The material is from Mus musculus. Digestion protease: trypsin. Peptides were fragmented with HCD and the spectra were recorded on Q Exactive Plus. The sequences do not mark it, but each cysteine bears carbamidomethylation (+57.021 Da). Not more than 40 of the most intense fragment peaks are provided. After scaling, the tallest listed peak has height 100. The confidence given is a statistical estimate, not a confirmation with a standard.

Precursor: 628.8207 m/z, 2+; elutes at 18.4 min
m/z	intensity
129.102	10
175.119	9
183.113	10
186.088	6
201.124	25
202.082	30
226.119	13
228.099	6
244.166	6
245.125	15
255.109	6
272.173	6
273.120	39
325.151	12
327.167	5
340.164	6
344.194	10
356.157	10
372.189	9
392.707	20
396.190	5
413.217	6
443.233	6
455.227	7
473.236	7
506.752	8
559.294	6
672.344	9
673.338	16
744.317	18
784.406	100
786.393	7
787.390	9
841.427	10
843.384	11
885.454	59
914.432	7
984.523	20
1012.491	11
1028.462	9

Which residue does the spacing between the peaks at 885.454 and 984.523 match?
The gap equals 99.069 and corresponds to valine (V), which has a residue mass of 99.068.

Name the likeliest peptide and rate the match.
{"SGGAVTPQQQQR": "99%"}

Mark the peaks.
175.119: y1+, 183.113: int(VT-H2O), 186.088: int(GGA), 201.124: int(VT), 202.082: b3+, 226.119: int(PQ), 245.125: a4+, 255.109: b4-H2O+, 273.120: b4+, 327.167: int(TPQ), 344.194: a5+, 372.189: b5+, 392.707: y6++, 443.233: y7++, 455.227: b6-H2O+, 473.236: b6+, 559.294: y4+, 784.406: y6+, 885.454: y7+, 984.523: y8+

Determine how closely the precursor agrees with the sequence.
The error is -0.1 ppm, given a calculated m/z of 628.8207.